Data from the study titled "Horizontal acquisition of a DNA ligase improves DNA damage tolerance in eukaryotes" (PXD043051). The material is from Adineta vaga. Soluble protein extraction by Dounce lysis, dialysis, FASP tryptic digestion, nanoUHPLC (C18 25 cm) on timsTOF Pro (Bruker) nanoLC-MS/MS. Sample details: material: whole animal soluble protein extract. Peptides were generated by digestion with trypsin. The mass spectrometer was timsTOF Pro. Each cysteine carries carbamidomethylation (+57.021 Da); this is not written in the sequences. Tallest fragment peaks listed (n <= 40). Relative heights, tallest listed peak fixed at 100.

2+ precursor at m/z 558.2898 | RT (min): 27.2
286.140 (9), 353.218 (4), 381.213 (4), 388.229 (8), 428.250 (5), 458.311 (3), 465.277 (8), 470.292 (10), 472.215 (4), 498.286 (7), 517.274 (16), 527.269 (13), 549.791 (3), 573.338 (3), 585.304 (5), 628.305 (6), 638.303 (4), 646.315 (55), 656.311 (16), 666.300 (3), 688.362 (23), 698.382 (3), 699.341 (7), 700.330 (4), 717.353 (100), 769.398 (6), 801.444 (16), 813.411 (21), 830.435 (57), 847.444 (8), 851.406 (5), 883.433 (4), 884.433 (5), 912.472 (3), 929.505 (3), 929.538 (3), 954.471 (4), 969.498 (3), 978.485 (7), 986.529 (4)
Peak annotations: 388.229 is y3 +NVR; 517.274 is y4 +E; 646.315 is y5 +E; 717.353 is y6 +A; 830.435 is y7 +L; 929.505 is y8 +V; 986.529 is y9 +G; 286.140 is b3 +EGV; 628.305 is y5-18; 699.341 is y6-18; 700.330 is y6-17; 813.411 is y7-17; 912.472 is y8-17; 969.498 is y9-17; 381.213 is b4-18
Peptide: EGVLAEENVR
Posterior probability: 99%
Explained intensity: 64%
Observed mass: 1114.565 Da